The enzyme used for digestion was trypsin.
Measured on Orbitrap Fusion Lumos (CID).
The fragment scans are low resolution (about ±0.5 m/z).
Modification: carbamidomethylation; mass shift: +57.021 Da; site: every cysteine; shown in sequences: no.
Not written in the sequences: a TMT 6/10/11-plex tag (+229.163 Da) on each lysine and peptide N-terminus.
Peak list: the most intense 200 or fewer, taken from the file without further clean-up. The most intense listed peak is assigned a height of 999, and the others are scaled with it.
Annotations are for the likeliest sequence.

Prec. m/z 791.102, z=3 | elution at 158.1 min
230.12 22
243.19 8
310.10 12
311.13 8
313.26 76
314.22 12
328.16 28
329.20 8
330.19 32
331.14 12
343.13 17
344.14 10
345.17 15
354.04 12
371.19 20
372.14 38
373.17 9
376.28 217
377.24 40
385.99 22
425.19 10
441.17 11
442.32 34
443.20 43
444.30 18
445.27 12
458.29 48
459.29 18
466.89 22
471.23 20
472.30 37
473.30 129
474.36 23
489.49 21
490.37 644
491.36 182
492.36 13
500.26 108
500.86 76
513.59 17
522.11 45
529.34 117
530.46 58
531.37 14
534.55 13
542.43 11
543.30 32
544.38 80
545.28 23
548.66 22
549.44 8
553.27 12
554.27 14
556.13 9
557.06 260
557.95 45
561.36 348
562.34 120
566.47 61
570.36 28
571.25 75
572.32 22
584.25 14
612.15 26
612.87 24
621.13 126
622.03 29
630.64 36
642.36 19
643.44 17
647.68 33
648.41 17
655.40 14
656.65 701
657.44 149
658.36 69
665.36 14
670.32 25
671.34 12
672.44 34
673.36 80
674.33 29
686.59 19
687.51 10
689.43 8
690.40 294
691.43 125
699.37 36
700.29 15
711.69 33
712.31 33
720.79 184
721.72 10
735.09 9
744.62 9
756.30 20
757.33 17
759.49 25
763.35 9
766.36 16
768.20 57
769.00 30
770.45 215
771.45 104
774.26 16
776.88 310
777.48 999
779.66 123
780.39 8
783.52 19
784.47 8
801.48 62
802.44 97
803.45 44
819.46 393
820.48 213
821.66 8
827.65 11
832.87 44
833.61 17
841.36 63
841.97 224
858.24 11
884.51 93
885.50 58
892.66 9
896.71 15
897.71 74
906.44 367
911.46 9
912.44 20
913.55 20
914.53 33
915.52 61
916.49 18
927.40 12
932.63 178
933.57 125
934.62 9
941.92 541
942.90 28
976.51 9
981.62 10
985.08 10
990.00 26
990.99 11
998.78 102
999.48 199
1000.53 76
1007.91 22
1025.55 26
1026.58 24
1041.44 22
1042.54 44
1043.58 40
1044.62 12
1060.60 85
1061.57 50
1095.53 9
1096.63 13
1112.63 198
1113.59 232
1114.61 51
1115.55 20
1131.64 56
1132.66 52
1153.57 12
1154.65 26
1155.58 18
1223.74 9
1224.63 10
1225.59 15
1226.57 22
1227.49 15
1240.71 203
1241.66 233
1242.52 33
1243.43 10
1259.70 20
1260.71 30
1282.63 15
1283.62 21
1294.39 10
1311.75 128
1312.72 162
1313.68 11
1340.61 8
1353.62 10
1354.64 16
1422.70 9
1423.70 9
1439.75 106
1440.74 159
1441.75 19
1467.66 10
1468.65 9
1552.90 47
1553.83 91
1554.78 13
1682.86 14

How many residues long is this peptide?
The peptide is 17 residues long.

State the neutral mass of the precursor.
It comes to 2370.284 Da, via (m/z − 1.00728) × 3.

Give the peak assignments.
656.65 = b10²⁺; 490.37 = y2; 941.92 = b15²⁺; 819.46 = y5; 906.44 = b14²⁺; 561.36 = y3; 776.88 = b12²⁺; 690.40 = y4; 557.06 = b8²⁺; 1241.66 = y9-H2O; 1113.59 = y8-H2O; 376.28 = y1; 770.45 = b5; 820.48 = y5 isotope; 1240.71 = b9; 999.48 = b7; 1112.63 = b8; 720.79 = b11²⁺; 491.36 = y2 isotope; 932.63 = y6; 473.30 = y2-NH3; 1311.75 = b10; 621.13 = b9²⁺; 933.57 = y6 isotope; 691.43 = y4 isotope; 562.34 = y3 isotope; 529.34 = b3; 500.26 = b7²⁺; 1439.75 = b11; 771.45 = b5 isotope; 998.78 = b16²⁺; 802.44 = y5-NH3; 884.51 = b6; 1060.60 = y7; 673.36 = y4-NH3; 544.38 = y3-NH3; 1000.53 = b7 isotope; 566.47 = y8²⁺; 915.52 = y6-NH3; 885.50 = b6 isotope; 1131.64 = y8; 1061.57 = y7 isotope; 458.29 = b2; 1552.90 = b12; 803.45 = y5-NH3 isotope; 377.24 = y1 isotope; 472.30 = y2-H2O; 672.44 = y4-H2O; 1242.52 = y9-H2O isotope; 914.53 = y6-H2O; 674.33 = y4-NH3 isotope; 474.36 = y2-NH3 isotope; 545.28 = y3-NH3 isotope; 459.29 = b2 isotope; 916.49 = y6-NH3 isotope

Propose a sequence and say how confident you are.
DLAQINDLQAQLEEANK, near certain